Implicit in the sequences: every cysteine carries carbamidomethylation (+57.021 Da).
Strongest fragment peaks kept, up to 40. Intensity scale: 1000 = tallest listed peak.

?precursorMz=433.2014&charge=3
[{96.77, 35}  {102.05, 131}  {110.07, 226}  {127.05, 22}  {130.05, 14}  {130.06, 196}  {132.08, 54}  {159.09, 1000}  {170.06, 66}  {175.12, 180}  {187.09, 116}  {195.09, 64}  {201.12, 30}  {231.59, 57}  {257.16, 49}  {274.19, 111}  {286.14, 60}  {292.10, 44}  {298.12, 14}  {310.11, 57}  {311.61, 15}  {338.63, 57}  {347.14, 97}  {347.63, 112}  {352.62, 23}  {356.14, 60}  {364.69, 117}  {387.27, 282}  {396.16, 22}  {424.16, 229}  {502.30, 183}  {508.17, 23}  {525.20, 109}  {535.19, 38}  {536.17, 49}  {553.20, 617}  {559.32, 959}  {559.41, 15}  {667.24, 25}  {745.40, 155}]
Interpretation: RTEQGWDVLR with a calcium ion in place of two protons (+37.947 Da); the site is not settled
Probability: 0.35
Observed mass: 1296.582 Da
Explained peaks: y1 175.12; y3 387.27; y4 502.30; y6 745.40; b4 553.20; y6-NH3^2 364.69; b4-H2O 535.19; b4-NH3 536.17; a4 525.20; immonium W 159.09

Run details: Experimental condition: organism: Synechococcus; treatment: cyanophage infection. Protease used: trypsin. The mass spectrometer used was Q Exactive, with HCD as the fragmentation method.